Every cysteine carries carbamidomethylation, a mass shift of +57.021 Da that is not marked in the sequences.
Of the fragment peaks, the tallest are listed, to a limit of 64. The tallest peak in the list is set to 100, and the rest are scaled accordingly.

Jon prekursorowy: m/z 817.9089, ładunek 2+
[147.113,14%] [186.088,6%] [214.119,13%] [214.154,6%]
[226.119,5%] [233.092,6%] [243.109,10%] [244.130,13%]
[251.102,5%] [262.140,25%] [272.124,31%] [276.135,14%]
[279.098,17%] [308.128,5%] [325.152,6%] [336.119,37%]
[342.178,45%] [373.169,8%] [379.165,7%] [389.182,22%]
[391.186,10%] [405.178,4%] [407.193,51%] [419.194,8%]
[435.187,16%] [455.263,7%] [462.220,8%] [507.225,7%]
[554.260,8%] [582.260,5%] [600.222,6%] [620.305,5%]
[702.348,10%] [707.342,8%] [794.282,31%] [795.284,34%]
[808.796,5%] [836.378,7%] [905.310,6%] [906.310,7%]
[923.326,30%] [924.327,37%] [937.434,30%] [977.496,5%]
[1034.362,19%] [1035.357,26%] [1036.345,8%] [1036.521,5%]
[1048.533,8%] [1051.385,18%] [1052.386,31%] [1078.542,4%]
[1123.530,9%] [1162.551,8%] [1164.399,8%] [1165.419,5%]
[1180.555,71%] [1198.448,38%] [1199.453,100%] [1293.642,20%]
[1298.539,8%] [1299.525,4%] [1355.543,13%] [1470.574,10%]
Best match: VNQIGSVTESLQ(deam)ACK (fair, 75%) / VNQIGSVTESIQ(deam)ACK (speculative, 15%)
Leucine and isoleucine cannot be told apart here.
Measured neutral mass: 1633.803 Da
Peak annotations, assuming the first:
ion	m/z
y(1)	147.113
b(2)	214.119
internal-GSV-H2O	226.119
internal-GSV	244.130
b(3)-NH3	325.152
b(3)	342.178
b(4)	455.263
y(4)	507.225
y(5)	620.305
y(13)-H2O 2+	702.348
y(6)	707.342
y(7)	836.378
y(8)	937.434
y(10)	1123.530
y(11)-H2O	1162.551
y(11)	1180.555
y(12)	1293.642

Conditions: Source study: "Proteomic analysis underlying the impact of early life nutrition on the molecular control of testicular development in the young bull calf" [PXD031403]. In terms of species, the sample is from Bos taurus. Conditions of this sample: material: testes parenchyma. The peptides come from proteins digested with trypsin. Instrument: Q Exactive; fragmentation: HCD.